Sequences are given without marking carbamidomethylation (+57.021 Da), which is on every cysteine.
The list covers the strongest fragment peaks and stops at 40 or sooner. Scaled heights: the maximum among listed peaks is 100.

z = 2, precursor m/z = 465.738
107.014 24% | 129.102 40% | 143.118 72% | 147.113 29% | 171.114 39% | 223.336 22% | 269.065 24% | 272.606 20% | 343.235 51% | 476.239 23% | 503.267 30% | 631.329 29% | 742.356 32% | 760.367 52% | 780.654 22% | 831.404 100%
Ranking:
  VAEQCPVK: very high
Formula: C39H67N11O13S | Calculated mass: 929.4641 Da | Matched intensity: 78% | Backbone bonds with an ion: 6 of 7 | Source protein: Cytochrome b-c1 complex subunit 2, mitochondrial (QCR2, P07257) | Residues: 133-140 | Order not fixed by the main ion series: P6-V7
What each peak is: 831.404 y7, 143.118 a2, 760.367 y6, 343.235 y3, 129.102 y1-H2O, 171.114 b2, 742.356 y6-H2O, 503.267 y4, 147.113 y1, 631.329 y5

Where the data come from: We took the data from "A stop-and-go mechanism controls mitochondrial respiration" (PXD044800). This sample is of Saccharomyces cerevisiae origin. Experimental condition: material: mitochondria. The proteins had been digested by trypsin. Tandem mass spectra were obtained on Orbitrap Exploris 480.